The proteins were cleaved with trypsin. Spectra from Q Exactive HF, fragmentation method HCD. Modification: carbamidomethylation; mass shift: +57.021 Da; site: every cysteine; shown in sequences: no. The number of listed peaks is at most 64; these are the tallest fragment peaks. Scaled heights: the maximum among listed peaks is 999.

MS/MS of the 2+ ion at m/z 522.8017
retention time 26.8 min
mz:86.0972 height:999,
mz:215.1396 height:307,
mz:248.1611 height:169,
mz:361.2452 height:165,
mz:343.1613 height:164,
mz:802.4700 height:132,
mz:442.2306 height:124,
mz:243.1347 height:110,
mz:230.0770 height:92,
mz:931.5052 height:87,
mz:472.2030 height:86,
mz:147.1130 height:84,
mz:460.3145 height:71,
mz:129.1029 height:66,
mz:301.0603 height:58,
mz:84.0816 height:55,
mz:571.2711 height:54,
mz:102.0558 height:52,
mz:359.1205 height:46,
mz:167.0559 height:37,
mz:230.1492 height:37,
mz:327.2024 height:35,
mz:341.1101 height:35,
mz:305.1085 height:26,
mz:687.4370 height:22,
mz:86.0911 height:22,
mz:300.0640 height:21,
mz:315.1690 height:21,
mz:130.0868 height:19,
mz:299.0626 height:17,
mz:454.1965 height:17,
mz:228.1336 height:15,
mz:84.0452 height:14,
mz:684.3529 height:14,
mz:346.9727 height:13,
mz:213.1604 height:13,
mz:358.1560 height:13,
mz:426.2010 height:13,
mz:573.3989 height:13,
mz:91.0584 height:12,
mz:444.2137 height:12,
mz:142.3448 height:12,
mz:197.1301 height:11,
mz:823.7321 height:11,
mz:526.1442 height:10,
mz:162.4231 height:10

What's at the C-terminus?
That is lysine (K).

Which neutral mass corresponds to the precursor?
Result 1043.589 Da; calc: (m/z − 1.00728) × 2.

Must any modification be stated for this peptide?
No.

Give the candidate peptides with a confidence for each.
IEDNLVITK
Conf.: confident

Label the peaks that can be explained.
y1 = 147.1130 | y2 = 248.1611 | y3 = 361.2452 | y4 = 460.3145 | y5 = 573.3989 | y6 = 687.4370 | y7 = 802.4700 | y8 = 931.5052 | b2 = 243.1347 | b3 = 358.1560 | b4 = 472.2030 | b6 = 684.3529 | y1-H2O = 129.1029 | y1-NH3 = 130.0868 | y2-H2O = 230.1492 | b4-H2O = 454.1965 | a2 = 215.1396 | int(LV) = 213.1604 | int(NL) = 228.1336 | int(DN) = 230.0770 | int(NLV) = 327.2024 | int(EDN-H2O) = 341.1101 | int(DNL) = 343.1613 | int(EDN) = 359.1205 | int(DNLV) = 442.2306 | immonium E-H2O = 84.0452 | immonium K-NH3 = 84.0816 | immonium L/I = 86.0972 | immonium E = 102.0558

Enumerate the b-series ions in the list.
b2, b3, b4 and b6.

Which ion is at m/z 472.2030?
m/z 472.2030 = b4; the first 4 residues (IEDN), charge 1+.

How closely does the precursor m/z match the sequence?
Error +2.5 ppm vs. calculated m/z 522.8004.

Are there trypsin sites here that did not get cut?
Zero missed sites.